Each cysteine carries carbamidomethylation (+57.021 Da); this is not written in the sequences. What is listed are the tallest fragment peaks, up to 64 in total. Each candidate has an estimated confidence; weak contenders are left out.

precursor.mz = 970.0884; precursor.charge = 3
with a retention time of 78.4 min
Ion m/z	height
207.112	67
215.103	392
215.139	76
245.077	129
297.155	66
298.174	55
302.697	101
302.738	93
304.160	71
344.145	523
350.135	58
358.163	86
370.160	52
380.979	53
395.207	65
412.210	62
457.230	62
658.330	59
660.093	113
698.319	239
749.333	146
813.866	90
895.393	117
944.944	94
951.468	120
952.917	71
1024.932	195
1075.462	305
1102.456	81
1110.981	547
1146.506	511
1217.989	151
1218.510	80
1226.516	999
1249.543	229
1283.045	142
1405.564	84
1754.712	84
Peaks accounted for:
215.10 b2
245.08 internal DE
304.16 y2
344.15 b3
350.14 internal YEG
358.16 internal DEI
457.23 b4
698.32 y5
749.33 y12(2+)
813.87 y13(2+)
895.39 y14(2+)
1024.93 y16(2+)
1075.46 y17(2+)
1102.46 y18-NH3(2+)
1110.98 y18(2+)
1146.51 y19(2+)
1217.99 y20-NH3(2+)
1226.52 y20(2+)
1283.05 y21(2+)
Best hit: VDEICAATCVYEGNREEVDQHEER (0.99)
Molecular formula: C117H182N36O47S2
Error: +1.2 ppm
Intensity explained: 75%
Cleavages seen: 12 of 23
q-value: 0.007
Protein's organism: Caenorhabditis elegans
Precursor neutral mass: 2907.243 Da
Residues the ladder does not order: V1-D2, C9-V10, G13-D19, Q20-E22, E23-R24

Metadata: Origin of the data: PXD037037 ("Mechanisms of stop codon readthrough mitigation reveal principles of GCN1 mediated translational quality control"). Organisms in this study: Caenorhabditis elegans and Homo sapiens. The peptides result from digestion with trypsin. The instrument in this experiment was Q Exactive HF; ions were fragmented by HCD.